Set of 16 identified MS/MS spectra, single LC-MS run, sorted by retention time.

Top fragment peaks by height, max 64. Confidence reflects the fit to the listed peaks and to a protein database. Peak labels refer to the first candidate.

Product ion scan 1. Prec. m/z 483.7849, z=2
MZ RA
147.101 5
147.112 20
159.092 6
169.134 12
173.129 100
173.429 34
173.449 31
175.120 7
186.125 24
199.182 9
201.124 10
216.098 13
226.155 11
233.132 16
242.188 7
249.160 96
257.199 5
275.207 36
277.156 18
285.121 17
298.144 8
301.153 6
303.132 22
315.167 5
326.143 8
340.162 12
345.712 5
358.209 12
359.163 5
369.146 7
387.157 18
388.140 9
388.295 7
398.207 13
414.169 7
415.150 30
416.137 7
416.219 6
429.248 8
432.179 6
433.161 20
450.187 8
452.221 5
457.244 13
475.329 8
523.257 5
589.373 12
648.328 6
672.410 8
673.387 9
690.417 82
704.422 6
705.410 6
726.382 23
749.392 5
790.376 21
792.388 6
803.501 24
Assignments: 147.112: y1; 275.207: y2; 388.295: y3; 475.329: y4; 589.373: y5; 690.417: y6; 345.712: y6^2; 803.501: y7; 277.156: b2; 257.199: y2-H2O; 672.410: y6-H2O; 673.387: y6-NH3; 249.160: a2; 285.121: internal TNS-H2O; 303.132: internal TNS; 315.167: internal NSI
Suggested sequence: YLTNSIKK (confident, 99%)
Modified residues: none
Theoretical neutral mass: 965.5546 Da
Mass error: +0.7 ppm
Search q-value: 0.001
Protein match: DNA polymerase III subunit delta' (CD630_35490, Q181E8)
Residues whose order the peaks leave open: none

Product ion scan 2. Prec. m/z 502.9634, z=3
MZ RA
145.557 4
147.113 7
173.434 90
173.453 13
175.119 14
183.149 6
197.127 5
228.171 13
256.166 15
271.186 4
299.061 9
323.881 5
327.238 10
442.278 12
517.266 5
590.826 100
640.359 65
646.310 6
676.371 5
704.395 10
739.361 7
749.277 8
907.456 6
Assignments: 175.119: y1; 442.278: y4; 590.826: y10^2; 640.359: y11^2; 228.171: b2; 327.238: b3; 197.127: internal VP
Suggested sequence: VKVPVREQEPAVR (probable, 90%)
Modified residues: none
Theoretical neutral mass: 1505.8678 Da
Mass error: +0.4 ppm
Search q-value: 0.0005
Protein match: Glutamate synthase (aspB1, Q18C58)
Residues whose order the peaks leave open: V1-K2, P4-E9, P10-V12

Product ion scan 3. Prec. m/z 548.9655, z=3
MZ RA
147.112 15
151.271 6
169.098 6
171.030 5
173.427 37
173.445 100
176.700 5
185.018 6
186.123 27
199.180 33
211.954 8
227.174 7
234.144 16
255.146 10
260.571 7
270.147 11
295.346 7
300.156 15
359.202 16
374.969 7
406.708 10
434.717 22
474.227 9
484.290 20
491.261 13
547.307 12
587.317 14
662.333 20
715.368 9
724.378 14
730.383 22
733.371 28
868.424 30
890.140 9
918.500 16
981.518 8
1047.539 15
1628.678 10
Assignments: 147.112: y1; 234.144: y2; 547.307: y5; 662.333: y6; 733.371: y7; 1047.539: y10; 730.383: y14^2; 186.123: b2; 715.368: y7-H2O; 169.098: b2-NH3; 300.156: internal GEI
Suggested sequence: GKGEILEGKADEIASK (confident, 99%)
Modified residues: none
Theoretical neutral mass: 1643.8730 Da
Mass error: +1.0 ppm
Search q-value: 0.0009
Protein match: Electron transfer flavoprotein small subunit (etfB1, Q188I4)
Residues whose order the peaks leave open: G1-K2, G3-L6, E7-K9, E12-A14

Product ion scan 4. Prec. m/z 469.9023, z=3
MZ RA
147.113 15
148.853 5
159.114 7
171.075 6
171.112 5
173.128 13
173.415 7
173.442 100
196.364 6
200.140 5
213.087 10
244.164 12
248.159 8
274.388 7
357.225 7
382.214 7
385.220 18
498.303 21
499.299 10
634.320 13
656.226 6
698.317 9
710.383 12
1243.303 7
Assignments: 147.113: y1; 698.317: y6; 385.220: b3; 498.303: b4; 710.383: b6; 634.320: y6-CH4SO; 357.225: a3
Suggested sequence: REVLPDPM[Oxidation]YGSK (probable, 90%)
Modified residues: oxidation on M8
Theoretical neutral mass: 1406.6864 Da
Mass error: -0.9 ppm
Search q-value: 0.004
Protein match: Small ribosomal subunit protein uS7 (rpsG, Q18CF5)
Residues whose order the peaks leave open: R1-V3, P5-D6, P7-S11

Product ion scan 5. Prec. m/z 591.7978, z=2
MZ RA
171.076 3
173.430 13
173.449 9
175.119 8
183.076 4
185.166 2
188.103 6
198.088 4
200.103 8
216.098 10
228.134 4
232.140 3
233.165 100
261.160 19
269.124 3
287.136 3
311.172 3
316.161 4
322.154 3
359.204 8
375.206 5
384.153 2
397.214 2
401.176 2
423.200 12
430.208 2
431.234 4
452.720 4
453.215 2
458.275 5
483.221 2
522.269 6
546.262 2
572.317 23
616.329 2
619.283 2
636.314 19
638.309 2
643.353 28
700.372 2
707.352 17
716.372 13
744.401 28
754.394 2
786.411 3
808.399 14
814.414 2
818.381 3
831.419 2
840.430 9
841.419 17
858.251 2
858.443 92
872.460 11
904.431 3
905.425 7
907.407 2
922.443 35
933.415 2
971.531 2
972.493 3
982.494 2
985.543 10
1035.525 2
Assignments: 175.119: y1; 322.154: y2; 423.200: y3; 522.269: y4; 636.314: y5; 707.352: y6; 808.399: y7; 922.443: y8; 1035.525: y9; 261.160: b2; 375.206: b3; 359.204: y3-CH4SO; 458.275: y4-CH4SO; 572.317: y5-CH4SO; 619.283: y5-NH3; 643.353: y6-CH4SO; 744.401: y7-CH4SO; 858.443: y8-CH4SO; 904.431: y8-H2O; 452.720: y8-H2O^2; 453.215: y8-NH3^2; 971.531: y9-CH4SO; 233.165: a2; 188.103: internal NT-CO; 198.088: internal NT-H2O; 216.098: internal NT; 228.134: internal IN; 269.124: internal NTA-H2O; 287.136: internal NTA; 401.176: internal NTAN
Suggested sequence: FINTANVTM[Oxidation]R (probable, 90%)
Modified residues: oxidation on M9
Theoretical neutral mass: 1181.5863 Da
Mass error: -4.4 ppm
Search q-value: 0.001
Protein match: D-3-phosphoglycerate dehydrogenase (serA, Q18AJ3)
Residues whose order the peaks leave open: none

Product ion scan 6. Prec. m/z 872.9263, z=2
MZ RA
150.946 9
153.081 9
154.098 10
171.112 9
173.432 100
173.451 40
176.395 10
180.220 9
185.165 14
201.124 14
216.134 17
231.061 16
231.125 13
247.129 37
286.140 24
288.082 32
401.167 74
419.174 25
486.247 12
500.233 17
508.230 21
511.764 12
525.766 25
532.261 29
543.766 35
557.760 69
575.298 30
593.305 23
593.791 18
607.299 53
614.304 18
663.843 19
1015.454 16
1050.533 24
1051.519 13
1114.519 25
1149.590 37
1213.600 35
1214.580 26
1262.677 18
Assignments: 247.129: y2; 419.174: y4; 532.261: y5; 216.134: b2; 1015.454: b8; 508.230: b8^2; 1114.519: b9; 557.760: b9^2; 1213.600: b10; 607.299: b10^2; 663.843: b11^2; 401.167: y4-H2O; 593.305: b5-NH3; 1149.590: b10-CH4SO; 1262.677: b11-CH4SO; 171.112: internal LG; 231.061: internal DD; 286.140: internal LGD; 288.082: internal GDD
Suggested sequence: SKKHEM[Oxidation]EEVVLGDDI (probable, 90%)
Modified residues: oxidation on M6
Theoretical neutral mass: 1743.8349 Da
Mass error: +1.8 ppm
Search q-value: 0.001
Protein match: Glycerol-3-phosphate dehydrogenase [NAD(P)+] (gpsA, Q182W5)
Residues whose order the peaks leave open: S1-K2, K3-E8, G12-D13, D14-I15

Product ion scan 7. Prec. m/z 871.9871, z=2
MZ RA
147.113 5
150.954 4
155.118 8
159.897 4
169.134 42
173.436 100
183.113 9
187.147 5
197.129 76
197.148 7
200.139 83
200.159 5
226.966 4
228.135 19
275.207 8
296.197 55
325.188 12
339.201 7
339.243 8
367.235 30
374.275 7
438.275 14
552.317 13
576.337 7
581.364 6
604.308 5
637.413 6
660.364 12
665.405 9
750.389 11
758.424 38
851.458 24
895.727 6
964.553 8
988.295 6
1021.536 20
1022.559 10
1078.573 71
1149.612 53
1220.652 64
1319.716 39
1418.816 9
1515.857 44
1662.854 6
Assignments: 147.113: y1; 275.207: y2; 374.275: y3; 576.337: y5; 750.389: y7; 851.458: y8; 1078.573: y11; 1149.612: y12; 1220.652: y13; 1319.716: y14; 660.364: y14^2; 1515.857: y16; 758.424: y16^2; 228.135: b2; 325.188: b3; 665.405: b7; 200.139: a2; 169.134: internal PV-CO; 197.129: internal PV; 296.197: internal PVV; 367.235: internal PVVA; 438.275: internal PVVAA
Suggested sequence: NIPVVAAGGITSSSDVKK (confident, 99%)
Modified residues: none
Theoretical neutral mass: 1741.9574 Da
Mass error: +1.3 ppm
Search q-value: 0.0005
Protein match: Probable nitronate monooxygenase (CD630_21200, Q185Q7)
Residues whose order the peaks leave open: N1-I2, G8-I10, S14-D15

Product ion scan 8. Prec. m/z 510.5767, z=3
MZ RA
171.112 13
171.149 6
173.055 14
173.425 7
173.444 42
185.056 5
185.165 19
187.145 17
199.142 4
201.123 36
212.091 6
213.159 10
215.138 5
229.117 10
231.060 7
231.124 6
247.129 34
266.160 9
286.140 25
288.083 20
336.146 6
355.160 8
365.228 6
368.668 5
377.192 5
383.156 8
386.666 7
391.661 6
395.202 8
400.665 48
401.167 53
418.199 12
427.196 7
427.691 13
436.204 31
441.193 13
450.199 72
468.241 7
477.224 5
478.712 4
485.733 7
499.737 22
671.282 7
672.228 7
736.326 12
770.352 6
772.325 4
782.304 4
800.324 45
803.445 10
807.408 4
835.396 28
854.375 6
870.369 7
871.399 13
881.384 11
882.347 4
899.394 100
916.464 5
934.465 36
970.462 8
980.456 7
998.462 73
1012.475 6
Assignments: 247.129: y2; 266.160: b2; 395.202: b3; 671.282: b5; 336.146: b5^2; 800.324: b6; 400.665: b6^2; 899.394: b7; 450.199: b7^2; 998.462: b8; 499.737: b8^2; 229.117: y2-H2O; 401.167: y4-H2O; 377.192: b3-H2O; 736.326: b6-CH4SO; 391.661: b6-H2O^2; 835.396: b7-CH4SO; 881.384: b7-H2O; 441.193: b7-H2O^2; 934.465: b8-CH4SO; 980.456: b8-H2O; 772.325: a6; 871.399: a7; 970.462: a8; 171.112: internal LG; 171.149: internal VV-CO; 173.055: internal GD; 185.165: internal VL-CO; 199.142: internal VV; 213.159: internal VL; 231.060: internal DD; 286.140: internal LGD; 288.083: internal GDD
Suggested sequence: KHEM[Oxidation]EEVVLGDDI (confident, 99%)
Modified residues: oxidation on M4
Theoretical neutral mass: 1528.7079 Da
Mass error: +0.2 ppm
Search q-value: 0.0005
Protein match: Glycerol-3-phosphate dehydrogenase [NAD(P)+] (gpsA, Q182W5)
Residues whose order the peaks leave open: K1-H2, M4-E5, L9-D11, D12-I13

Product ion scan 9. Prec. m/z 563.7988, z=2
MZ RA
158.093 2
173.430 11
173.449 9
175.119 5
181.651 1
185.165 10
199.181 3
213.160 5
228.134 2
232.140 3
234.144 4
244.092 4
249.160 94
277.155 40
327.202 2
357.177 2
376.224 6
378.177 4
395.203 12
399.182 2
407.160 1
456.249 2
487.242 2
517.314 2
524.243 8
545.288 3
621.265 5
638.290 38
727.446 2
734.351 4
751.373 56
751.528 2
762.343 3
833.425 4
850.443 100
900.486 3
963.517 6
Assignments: 175.119: y1; 232.140: y2; 395.203: y3; 524.243: y4; 638.290: y5; 751.373: y6; 850.443: y7; 963.517: y8; 277.155: b2; 376.224: b3; 158.093: y1-NH3; 378.177: y3-NH3; 621.265: y5-NH3; 734.351: y6-NH3; 833.425: y7-NH3; 249.160: a2; 185.165: internal IV-CO; 213.160: internal IV; 228.134: internal LN; 244.092: internal NE; 327.202: internal VLN; 357.177: internal LNE
Suggested sequence: YIVLNEYGR (confident, 99%)
Modified residues: none
Theoretical neutral mass: 1125.5819 Da
Mass error: +1.1 ppm
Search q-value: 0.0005
Protein match: Transcriptional regulator, LysR family (CD630_27360, Q183H1)
Residues whose order the peaks leave open: none

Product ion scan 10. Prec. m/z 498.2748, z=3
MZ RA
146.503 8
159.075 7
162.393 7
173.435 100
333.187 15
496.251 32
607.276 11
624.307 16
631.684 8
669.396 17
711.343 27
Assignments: 333.187: y3; 496.251: y4; 624.307: y5; 711.343: y6; 669.396: b7; 607.276: y5-NH3; 159.075: internal SA
Suggested sequence: KALDLAGLSQYSAR (probable, 90%)
Modified residues: none
Theoretical neutral mass: 1491.8045 Da
Mass error: -1.3 ppm
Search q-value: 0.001
Protein match: Phage tyrosine recombinase (CD630_13330, Q18BK0)
Residues whose order the peaks leave open: K1-G7, S12-R14

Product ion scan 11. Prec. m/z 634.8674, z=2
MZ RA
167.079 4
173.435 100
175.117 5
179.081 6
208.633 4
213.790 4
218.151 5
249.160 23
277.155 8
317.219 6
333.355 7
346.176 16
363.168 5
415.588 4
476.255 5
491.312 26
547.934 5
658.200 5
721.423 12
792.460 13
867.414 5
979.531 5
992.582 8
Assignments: 218.151: y2; 317.219: y3; 721.423: y7; 792.460: y8; 992.582: y10; 277.155: b2; 346.176: b3-H2O; 249.160: a2; 363.168: internal AYGA
Suggested sequence: LYSIAYGAIVAK (probable, 90%)
Modified residues: none
Theoretical neutral mass: 1267.7176 Da
Mass error: +2.1 ppm
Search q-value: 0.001
Protein match: Phosphate butyryltransferase (Phosphotransbutyrylase) (ptb1, Q189Q9)
Residues whose order the peaks leave open: L1-Y2, S3-I4, Y6-I9, A11-K12

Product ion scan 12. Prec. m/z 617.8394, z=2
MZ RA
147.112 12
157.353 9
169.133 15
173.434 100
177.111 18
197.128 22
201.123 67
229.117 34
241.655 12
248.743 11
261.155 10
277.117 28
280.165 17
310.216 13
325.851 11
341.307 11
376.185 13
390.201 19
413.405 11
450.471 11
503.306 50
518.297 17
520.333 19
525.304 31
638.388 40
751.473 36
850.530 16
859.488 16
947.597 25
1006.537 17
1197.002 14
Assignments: 147.112: y1; 261.155: y2; 390.201: y3; 518.297: y4; 859.488: y7; 229.117: b2; 376.185: b3; 201.123: a2
Suggested sequence: DLFELVKENK (confident, 99%)
Modified residues: none
Theoretical neutral mass: 1233.6605 Da
Mass error: +3.0 ppm
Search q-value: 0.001
Protein match: Transcriptional regulator, sigma-54-dependent (CD630_20920, Q188F9)
Residues whose order the peaks leave open: D1-L2, E4-V6

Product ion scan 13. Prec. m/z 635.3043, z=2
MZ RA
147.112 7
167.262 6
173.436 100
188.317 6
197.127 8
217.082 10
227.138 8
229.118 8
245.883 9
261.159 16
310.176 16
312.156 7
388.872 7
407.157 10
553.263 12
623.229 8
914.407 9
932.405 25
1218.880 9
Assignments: 147.112: y1; 310.176: y2; 553.263: y4; 932.405: y7; 197.127: a2; 407.157: internal YNE
Suggested sequence: [Gln->pyro-Glu]-QLIDTYNEYK (probable, 90%)
Modified residues: cyclisation to pyroglutamate on the N-terminus
Theoretical neutral mass: 1268.5925 Da
Mass error: +1.2 ppm
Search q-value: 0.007
Protein match: UTP--glucose-1-phosphate uridylyltransferase (gtaB, Q183E9)
Residues whose order the peaks leave open: Q1-I3, D4-Y6, N7-E8

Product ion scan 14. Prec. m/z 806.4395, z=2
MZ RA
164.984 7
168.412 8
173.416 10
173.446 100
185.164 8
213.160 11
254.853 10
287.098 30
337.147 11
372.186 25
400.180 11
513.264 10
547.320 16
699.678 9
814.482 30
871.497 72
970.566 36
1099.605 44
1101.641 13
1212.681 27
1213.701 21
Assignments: 547.320: y5; 814.482: y8; 871.497: y9; 970.566: y10; 1099.605: y11; 1212.681: y12; 287.098: b3; 400.180: b4; 513.264: b5; 372.186: a4
Suggested sequence: GDNIIEVGPGIGTLTR (probable, 90%)
Modified residues: none
Theoretical neutral mass: 1610.8628 Da
Mass error: +1.0 ppm
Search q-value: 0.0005
Protein match: Ribosomal RNA small subunit methyltransferase A (rsmA, Q181C1)
Residues whose order the peaks leave open: G1-N3, P9-I11, G12-R16

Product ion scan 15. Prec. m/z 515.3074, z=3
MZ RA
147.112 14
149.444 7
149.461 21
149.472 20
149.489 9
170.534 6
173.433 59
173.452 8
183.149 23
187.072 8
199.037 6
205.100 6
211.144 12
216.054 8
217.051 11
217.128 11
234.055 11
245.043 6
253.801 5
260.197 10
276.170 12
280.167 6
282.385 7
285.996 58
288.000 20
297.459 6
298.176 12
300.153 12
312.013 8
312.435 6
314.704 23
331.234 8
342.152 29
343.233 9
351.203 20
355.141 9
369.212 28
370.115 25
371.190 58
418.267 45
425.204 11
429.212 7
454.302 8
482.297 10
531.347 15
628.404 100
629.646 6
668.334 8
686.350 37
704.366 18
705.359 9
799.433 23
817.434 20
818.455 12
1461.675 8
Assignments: 147.112: y1; 260.197: y2; 331.234: y3; 418.267: y4; 531.347: y5; 628.404: y6; 314.704: y6^2; 187.072: b2; 300.153: b3; 704.366: b6; 817.434: b7; 429.212: b4-H2O; 686.350: b6-H2O; 799.433: b7-H2O; 280.167: internal PIS-H2O; 298.176: internal PIS; 369.212: internal PISA; 482.297: internal PISAL
Suggested sequence: EGIFKEIVPISALK (confident, 99%)
Modified residues: none
Theoretical neutral mass: 1542.9021 Da
Mass error: -1.1 ppm
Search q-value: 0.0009
Protein match: GTPase Era (era, Q182C3)
Residues whose order the peaks leave open: E1-G2, F4-E6

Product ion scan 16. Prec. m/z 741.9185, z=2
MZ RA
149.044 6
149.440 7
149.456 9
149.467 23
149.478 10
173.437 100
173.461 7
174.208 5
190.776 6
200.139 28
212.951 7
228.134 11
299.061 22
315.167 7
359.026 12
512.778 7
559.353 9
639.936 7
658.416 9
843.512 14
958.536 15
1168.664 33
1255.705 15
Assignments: 559.353: y5; 658.416: y6; 843.512: y8; 958.536: y9; 1168.664: y11; 1255.705: y12; 228.134: b2; 315.167: b3; 200.139: a2
Suggested sequence: NISPIDNAVLTIGR (probable, 90%)
Modified residues: none
Theoretical neutral mass: 1481.8202 Da
Mass error: +1.5 ppm
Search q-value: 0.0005
Protein match: Peptidase, M20D family (CD630_32210, Q17ZW3)
Residues whose order the peaks leave open: N1-I2, P4-I5, N7-A8, L10-R14

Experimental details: The sample was prepared from Clostridioides difficile 630. Sample conditions: strain: 630; material: cell lysate; extract: RNA-bait pull-down eluate (streptavidin beads). Proteins were proteolysed with trypsin. Mass spectrometer Orbitrap Fusion, fragmentation HCD.